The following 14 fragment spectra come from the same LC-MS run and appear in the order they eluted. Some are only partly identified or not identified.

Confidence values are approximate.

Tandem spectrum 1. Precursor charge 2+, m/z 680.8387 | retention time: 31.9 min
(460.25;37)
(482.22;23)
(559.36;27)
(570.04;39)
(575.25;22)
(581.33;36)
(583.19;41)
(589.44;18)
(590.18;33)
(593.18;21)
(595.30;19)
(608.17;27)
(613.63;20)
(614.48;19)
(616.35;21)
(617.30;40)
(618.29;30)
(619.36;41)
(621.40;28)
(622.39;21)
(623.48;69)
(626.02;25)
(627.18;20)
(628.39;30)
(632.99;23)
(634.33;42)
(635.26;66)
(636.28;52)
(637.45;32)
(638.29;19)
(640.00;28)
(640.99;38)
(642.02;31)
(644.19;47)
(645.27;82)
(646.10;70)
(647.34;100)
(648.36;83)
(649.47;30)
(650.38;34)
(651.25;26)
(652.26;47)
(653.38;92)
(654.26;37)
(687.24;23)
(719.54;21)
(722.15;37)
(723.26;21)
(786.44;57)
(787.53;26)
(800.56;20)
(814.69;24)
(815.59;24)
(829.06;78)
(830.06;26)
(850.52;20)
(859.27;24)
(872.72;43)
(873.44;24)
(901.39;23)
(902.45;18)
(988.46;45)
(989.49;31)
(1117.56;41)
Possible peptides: {"DKESDVQVAVDR": 0.90}
Fragment ions:
- y5, 559.36
- y6, 687.24
- y7, 786.44
- y9, 988.46
- y10, 1117.56
- y11++, 623.48
- b5, 575.25
- a8, 873.44
- y4 or b4, 460.25
- b8 or y8, 901.39
- y7 isotope, 787.53
- y9 isotope, 989.49

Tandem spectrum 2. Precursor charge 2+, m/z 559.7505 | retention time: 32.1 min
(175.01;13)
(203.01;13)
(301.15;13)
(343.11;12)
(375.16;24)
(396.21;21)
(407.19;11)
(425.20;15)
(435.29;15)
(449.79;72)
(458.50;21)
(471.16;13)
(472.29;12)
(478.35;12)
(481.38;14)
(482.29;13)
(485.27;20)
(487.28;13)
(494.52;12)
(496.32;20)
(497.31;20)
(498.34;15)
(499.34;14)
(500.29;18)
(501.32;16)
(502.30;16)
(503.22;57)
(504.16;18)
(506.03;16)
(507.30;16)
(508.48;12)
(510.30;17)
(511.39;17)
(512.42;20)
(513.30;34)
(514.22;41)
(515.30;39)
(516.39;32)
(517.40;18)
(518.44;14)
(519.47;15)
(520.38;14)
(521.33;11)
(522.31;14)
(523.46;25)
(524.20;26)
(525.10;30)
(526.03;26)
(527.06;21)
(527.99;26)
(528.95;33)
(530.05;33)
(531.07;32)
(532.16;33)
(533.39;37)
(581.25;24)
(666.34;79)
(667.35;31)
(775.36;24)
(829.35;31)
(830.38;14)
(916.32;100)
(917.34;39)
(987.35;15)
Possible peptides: {"MASYYQAER": 0.99}
Fragment ions:
- y3, 375.16
- y4, 503.22
- y5, 666.34
- y6, 829.35
- y7, 916.32
- y8, 987.35
- b2, 203.01
- a4, 425.20
- y1 or a2, 175.01
- y4 isotope, 504.16
- y5 isotope, 667.35
- y6 isotope, 830.38
- y7 isotope, 917.34

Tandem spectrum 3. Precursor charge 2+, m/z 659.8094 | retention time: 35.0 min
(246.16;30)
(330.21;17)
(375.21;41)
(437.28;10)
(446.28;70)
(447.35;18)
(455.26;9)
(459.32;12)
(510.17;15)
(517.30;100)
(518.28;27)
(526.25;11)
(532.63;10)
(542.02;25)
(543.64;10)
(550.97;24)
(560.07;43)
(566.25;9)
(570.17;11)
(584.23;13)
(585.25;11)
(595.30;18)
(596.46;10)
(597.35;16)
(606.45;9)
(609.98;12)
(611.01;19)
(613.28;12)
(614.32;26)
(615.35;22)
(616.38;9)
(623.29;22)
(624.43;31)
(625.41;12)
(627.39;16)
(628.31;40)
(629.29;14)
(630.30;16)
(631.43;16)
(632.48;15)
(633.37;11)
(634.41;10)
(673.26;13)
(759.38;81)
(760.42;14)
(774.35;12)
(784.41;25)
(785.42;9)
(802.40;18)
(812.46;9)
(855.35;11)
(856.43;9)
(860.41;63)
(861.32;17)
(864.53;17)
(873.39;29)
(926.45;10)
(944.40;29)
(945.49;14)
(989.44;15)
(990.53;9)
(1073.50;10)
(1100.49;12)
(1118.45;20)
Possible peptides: {"AEEETLEAAEAR": 0.99}
Fragment ions:
- y2, 246.16
- y3, 375.21
- y4, 446.28
- y5, 517.30
- y7, 759.38
- y8, 860.41
- y9, 989.44
- y10, 1118.45
- y11++, 624.43
- b3, 330.21
- b4, 459.32
- b6, 673.26
- b7, 802.40
- b8, 873.39
- b9, 944.40
- b10, 1073.50
- y10-H2O, 1100.49
- b7-H2O, 784.41
- b8-H2O, 855.35
- b9-H2O, 926.45
- y10++ or b5, 560.07
- y4 isotope, 447.35
- y5 isotope, 518.28
- y7 isotope, 760.42
- b7-H2O isotope, 785.42
- y8 isotope, 861.32
- b9 isotope, 945.49
- y9 isotope, 990.53

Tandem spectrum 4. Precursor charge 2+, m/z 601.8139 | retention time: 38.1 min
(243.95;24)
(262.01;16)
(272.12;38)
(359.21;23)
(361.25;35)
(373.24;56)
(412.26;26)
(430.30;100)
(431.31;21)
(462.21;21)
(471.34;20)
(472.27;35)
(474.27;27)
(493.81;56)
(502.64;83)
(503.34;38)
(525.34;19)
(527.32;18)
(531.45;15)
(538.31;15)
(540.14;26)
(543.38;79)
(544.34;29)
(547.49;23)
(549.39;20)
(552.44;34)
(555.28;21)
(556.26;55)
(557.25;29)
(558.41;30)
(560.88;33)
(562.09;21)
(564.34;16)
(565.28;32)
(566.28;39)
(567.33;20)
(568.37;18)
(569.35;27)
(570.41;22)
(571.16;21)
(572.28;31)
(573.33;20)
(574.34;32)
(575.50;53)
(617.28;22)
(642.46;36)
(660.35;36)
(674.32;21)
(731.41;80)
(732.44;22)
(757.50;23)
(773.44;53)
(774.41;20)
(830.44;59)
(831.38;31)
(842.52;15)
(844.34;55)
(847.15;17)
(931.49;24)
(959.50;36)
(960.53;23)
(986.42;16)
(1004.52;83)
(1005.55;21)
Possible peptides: {"VVC(+57.02)SDVIGTPR": 0.99}
Fragment ions:
- y2, 272.12
- y3, 373.24
- y4, 430.30
- y5, 543.38
- y6, 642.46
- y7, 757.50
- y8, 844.34
- y9, 1004.52
- y10++, 552.44
- b3, 359.21
- b6, 660.35
- b7, 773.44
- b8, 830.44
- b9, 931.49
- y4-H2O, 412.26
- y5-H2O, 525.34
- y4 isotope, 431.31
- y5 isotope, 544.34
- b7 isotope, 774.41
- b8 isotope, 831.38
- y9 isotope, 1005.55

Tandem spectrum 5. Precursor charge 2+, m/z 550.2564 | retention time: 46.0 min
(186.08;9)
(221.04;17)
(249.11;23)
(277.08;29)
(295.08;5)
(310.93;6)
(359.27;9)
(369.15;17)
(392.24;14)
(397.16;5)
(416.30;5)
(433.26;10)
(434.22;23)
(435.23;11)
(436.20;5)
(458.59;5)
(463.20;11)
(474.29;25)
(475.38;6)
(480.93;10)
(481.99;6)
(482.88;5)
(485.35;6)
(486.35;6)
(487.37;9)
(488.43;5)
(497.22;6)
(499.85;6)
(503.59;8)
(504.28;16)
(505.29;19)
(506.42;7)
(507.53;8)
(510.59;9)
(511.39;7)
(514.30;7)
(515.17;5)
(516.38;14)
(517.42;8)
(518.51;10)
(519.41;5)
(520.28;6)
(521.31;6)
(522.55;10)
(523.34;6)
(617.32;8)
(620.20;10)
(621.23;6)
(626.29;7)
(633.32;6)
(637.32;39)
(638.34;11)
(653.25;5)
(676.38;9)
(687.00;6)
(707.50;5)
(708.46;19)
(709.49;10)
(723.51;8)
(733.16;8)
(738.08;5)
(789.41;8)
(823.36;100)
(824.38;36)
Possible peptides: {"FEDAYDALR": 0.99}
Fragment ions:
- y3, 359.27
- y4, 474.29
- y5, 637.32
- y6, 708.46
- y7, 823.36
- b2, 277.08
- b3, 392.24
- b4, 463.20
- b5, 626.29
- a2, 249.11
- y4 isotope, 475.38
- y5 isotope, 638.34
- y6 isotope, 709.49
- y7 isotope, 824.38

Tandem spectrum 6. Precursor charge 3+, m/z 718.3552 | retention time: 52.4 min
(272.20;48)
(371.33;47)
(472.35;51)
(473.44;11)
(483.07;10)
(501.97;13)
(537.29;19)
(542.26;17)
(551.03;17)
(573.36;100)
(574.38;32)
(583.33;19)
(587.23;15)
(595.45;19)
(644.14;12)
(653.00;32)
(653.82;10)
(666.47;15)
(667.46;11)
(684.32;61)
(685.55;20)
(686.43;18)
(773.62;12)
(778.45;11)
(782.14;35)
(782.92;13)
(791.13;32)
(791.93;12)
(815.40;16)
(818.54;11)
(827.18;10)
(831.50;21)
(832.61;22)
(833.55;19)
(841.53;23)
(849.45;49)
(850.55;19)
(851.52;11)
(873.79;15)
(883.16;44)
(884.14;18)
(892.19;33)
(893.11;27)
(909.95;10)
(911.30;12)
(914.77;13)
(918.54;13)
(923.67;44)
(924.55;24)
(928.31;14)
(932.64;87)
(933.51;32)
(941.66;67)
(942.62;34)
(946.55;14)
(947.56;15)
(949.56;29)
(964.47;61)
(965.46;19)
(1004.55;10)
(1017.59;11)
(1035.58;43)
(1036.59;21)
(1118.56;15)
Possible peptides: {"GKDPNATFTSVADFETTVPR": 0.99}
Fragment ions:
- y2, 272.20
- y3, 371.33
- y4, 472.35
- y5, 573.36
- y7, 849.45
- y8, 964.47
- y9, 1035.58
- b6, 583.33
- b7, 684.32
- b11, 1118.56
- b12++, 595.45
- b13++, 653.00
- b15++, 791.13
- b16++, 841.53
- b17++, 892.19
- b18++, 941.66
- y8-H2O, 946.55
- y9-H2O, 1017.59
- b11-H2O++, 551.03
- b15-H2O++, 782.14
- b17-H2O++, 883.16
- b8 or y7-H2O, 831.50
- b9 or b18-H2O++, 932.64
- y4 isotope, 473.44
- y5 isotope, 574.38
- y7 isotope, 850.55
- y8 isotope, 965.46
- y9 isotope, 1036.59

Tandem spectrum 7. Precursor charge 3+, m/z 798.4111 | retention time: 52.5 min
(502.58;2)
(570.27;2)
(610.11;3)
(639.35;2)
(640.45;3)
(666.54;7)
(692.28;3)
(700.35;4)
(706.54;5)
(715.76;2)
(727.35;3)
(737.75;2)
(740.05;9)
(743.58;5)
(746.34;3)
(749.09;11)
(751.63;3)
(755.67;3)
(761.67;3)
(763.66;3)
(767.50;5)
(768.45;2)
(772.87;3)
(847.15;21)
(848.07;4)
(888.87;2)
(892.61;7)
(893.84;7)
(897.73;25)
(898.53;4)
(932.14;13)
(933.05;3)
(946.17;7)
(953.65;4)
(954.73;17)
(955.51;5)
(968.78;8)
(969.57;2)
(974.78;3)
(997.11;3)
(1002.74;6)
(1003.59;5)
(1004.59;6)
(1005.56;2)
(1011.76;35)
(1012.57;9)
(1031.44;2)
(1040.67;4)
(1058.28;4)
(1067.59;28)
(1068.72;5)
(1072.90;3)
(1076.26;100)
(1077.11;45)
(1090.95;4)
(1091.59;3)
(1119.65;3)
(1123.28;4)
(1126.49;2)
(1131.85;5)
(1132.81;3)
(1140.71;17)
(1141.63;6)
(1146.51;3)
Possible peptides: {"IEENNTLTFIVDSNANKTEIK": 0.99}
Fragment ions:
- y9, 1004.59
- y10, 1119.65
- y13++, 740.05
- y15++, 847.15
- y16++, 897.73
- y17++, 954.73
- y18++, 1011.76
- y19++, 1076.26
- y20++, 1140.71
- y9 isotope, 1005.56

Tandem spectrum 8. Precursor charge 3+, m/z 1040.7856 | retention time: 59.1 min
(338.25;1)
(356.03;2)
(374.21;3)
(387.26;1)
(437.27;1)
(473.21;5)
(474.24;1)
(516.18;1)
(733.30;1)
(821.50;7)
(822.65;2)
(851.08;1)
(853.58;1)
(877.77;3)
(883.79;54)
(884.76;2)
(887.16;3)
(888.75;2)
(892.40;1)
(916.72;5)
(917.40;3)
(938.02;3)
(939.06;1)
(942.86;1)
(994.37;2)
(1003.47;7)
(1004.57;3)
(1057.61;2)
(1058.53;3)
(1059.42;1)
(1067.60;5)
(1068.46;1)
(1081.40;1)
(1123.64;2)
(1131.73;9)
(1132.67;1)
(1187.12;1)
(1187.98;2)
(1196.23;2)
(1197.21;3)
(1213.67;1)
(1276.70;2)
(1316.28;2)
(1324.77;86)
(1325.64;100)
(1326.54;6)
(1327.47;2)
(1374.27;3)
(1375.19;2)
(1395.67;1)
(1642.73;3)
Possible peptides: {"(+42.01)-TTEVPC(+57.02)EEGAMTMPEETMESHLYHLR": 0.60}
Fragment ions:
- y14++, 887.16
- y19++, 1131.73
- y22++, 1324.77
- y22+++, 883.79
- y23++, 1374.27
- y23+++, 916.72
- b3, 374.21
- b4, 473.21
- b4 isotope, 474.24

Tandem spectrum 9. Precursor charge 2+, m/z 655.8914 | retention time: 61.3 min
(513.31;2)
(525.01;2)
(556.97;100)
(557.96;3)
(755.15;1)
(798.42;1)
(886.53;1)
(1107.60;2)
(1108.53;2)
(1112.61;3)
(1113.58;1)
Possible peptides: {"VVPEIM(+15.99)IPLVGK": 0.90}
Fragment ions:
- y5, 513.31
- y10, 1112.61
- y10++, 556.97
- b7, 798.42
- b10, 1107.60
- b10 isotope, 1108.53
- y10 isotope, 1113.58

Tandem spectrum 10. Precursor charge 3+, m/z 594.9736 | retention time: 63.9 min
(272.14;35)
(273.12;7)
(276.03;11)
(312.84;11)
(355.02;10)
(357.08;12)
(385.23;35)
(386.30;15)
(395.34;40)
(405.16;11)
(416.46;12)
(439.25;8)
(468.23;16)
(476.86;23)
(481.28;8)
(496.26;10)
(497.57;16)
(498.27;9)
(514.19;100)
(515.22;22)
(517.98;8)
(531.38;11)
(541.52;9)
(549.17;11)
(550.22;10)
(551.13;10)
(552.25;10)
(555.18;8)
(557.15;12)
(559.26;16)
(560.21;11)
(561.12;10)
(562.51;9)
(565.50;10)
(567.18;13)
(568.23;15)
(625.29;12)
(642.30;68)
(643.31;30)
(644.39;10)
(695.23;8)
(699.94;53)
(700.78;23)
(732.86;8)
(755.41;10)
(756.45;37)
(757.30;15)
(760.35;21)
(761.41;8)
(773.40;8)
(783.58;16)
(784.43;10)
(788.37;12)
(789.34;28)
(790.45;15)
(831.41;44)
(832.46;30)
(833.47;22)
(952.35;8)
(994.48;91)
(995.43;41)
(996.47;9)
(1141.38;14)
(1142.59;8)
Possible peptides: {"YPLSAEVAYFQELPR": 0.99}
Fragment ions:
- y2, 272.14
- y3, 385.23
- y4, 514.19
- y5, 642.30
- y6, 789.34
- y6++, 395.34
- y7, 952.35
- y7++, 476.86
- b7, 760.35
- b8, 831.41
- b8++, 416.46
- b9, 994.48
- b12++, 699.94
- b13++, 756.45
- y4-H2O, 496.26
- y5-NH3, 625.29
- y4 isotope, 515.22
- y5 isotope, 643.31
- b7 isotope, 761.41
- y6 isotope, 790.45
- b8 isotope, 832.46
- b9 isotope, 995.43

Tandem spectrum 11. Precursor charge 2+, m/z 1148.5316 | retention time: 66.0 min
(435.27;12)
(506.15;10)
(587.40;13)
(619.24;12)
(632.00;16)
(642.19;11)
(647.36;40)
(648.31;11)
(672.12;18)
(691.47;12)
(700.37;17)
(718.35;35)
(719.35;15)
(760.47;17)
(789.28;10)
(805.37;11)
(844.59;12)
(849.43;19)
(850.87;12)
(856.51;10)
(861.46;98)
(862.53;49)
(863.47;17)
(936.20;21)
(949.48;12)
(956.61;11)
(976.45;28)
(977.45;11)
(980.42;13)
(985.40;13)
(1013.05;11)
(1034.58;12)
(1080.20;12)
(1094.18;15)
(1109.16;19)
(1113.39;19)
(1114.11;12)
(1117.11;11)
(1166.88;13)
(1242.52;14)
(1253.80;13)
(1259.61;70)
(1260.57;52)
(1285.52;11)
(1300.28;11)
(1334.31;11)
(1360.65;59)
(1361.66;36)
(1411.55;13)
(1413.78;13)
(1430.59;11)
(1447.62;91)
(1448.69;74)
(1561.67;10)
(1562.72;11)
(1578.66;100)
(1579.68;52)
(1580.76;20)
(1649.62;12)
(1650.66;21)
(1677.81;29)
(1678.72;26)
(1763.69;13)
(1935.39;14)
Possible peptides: {"AFDGDLVMSTDPADTLNNFPR": 0.99}
Fragment ions:
- y5, 647.36
- y6, 760.47
- y7, 861.46
- y8, 976.45
- y11, 1259.61
- y12, 1360.65
- y13, 1447.62
- y14, 1578.66
- y15, 1677.81
- b5, 506.15
- b6, 619.24
- b7, 718.35
- b8, 849.43
- b16, 1649.62
- b17, 1763.69
- y14-NH3, 1561.67
- b7-H2O, 700.37
- y5 isotope, 648.31
- b7 isotope, 719.35
- y7 isotope, 862.53
- y8 isotope, 977.45
- y11 isotope, 1260.57
- y12 isotope, 1361.66
- y13 isotope, 1448.69
- y14-NH3 isotope, 1562.72
- y14 isotope, 1579.68
- y15 isotope, 1678.72

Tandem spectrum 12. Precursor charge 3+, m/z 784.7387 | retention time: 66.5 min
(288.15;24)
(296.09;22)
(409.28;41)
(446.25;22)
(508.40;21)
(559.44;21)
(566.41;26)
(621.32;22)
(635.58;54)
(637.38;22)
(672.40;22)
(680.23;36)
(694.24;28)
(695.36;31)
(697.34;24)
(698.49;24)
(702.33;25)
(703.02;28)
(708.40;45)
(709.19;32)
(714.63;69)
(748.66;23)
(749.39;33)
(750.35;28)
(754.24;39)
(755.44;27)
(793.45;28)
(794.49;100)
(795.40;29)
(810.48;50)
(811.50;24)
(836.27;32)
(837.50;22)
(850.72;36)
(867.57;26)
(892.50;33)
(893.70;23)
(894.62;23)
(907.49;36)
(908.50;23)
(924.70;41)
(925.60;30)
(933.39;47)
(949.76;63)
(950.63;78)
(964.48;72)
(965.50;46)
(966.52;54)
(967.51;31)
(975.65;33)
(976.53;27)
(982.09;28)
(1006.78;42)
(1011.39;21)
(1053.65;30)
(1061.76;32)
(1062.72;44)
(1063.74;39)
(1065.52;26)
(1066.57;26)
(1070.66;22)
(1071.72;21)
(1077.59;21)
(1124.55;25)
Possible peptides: {"VLC(+57.02)NPIIGVYSATGLNNYDIR": 0.99}
Fragment ions:
- y2, 288.15
- y5, 680.23
- y6, 794.49
- y7, 907.49
- y8, 964.48
- y9, 1065.52
- y17++, 933.39
- y19++, 1070.66
- b6, 697.34
- b7, 810.48
- b8, 867.57
- b9, 966.52
- b13++, 695.36
- b18++, 975.65
- b7-NH3, 793.45
- b12-H2O++, 635.58
- b14-H2O++, 714.63
- y6 isotope, 795.40
- b7 isotope, 811.50
- y7 isotope, 908.50
- y8 isotope, 965.50
- b9 isotope, 967.51

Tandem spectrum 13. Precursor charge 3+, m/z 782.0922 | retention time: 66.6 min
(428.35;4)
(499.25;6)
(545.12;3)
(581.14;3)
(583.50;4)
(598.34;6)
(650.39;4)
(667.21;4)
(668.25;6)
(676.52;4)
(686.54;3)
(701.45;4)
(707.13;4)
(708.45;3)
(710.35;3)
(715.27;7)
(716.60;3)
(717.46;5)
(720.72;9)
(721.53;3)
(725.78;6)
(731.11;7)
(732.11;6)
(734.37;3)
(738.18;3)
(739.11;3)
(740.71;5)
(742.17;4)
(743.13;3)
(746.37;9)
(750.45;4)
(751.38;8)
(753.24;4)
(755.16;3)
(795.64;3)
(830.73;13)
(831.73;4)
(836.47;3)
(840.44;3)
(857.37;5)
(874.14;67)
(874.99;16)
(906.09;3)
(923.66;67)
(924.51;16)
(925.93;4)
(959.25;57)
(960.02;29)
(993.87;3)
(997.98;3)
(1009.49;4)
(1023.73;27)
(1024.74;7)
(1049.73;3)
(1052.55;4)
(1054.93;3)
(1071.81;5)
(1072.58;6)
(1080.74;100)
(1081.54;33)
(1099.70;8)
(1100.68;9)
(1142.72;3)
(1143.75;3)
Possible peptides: {"AINEAVSVVEMLKDQQMVLVK": 0.99}
Fragment ions:
- y6, 717.46
- y14++, 830.73
- y15++, 874.14
- y16++, 923.66
- y17++, 959.25
- y18++, 1023.73
- y19++, 1080.74
- y19+++, 720.72
- b4, 428.35
- b5, 499.25
- b6, 598.34
- b20++, 1099.70

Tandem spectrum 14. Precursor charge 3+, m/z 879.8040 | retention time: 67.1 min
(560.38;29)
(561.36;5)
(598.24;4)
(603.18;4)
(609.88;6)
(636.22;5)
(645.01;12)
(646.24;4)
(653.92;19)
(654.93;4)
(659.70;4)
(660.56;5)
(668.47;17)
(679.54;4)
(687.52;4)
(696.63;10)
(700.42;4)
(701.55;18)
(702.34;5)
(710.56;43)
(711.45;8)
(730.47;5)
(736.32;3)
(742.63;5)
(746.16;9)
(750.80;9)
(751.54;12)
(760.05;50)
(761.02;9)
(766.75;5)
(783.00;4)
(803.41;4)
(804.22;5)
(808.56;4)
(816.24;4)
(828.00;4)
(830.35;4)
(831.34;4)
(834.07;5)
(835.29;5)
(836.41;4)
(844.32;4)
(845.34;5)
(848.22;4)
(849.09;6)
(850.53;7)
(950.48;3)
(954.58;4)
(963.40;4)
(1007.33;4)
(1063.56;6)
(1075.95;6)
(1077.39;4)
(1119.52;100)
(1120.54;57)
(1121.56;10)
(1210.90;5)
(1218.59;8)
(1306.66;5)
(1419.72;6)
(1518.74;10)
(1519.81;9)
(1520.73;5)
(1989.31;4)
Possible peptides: {"TPTLVIHGMLDQLVPYENGIEVAK": 0.90}
Fragment ions:
- y10, 1119.52
- y10++, 560.38
- y11, 1218.59
- y11++, 609.88
- y15++, 844.32
- b9, 950.48
- b12, 1306.66
- b12++, 653.92
- b13, 1419.72
- b13++, 710.56
- b14, 1518.74
- b14++, 760.05
- b15++, 808.56
- b17++, 954.58
- y6-H2O, 598.24
- b12-H2O++, 645.01
- b13-H2O++, 701.55
- b14-H2O++, 750.80
- y10 isotope, 1120.54
- b14 isotope, 1519.81

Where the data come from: The sample was prepared from Trypanosoma cruzi Dm28c. Recorded for this sample: strain: Dm28c; treatment: pull-down bait TcSub2. Proteolytic enzyme: trypsin. Which instrument? LTQ Orbitrap XL ETD. Fragments were measured at unit resolution, so match them within 0.5 m/z.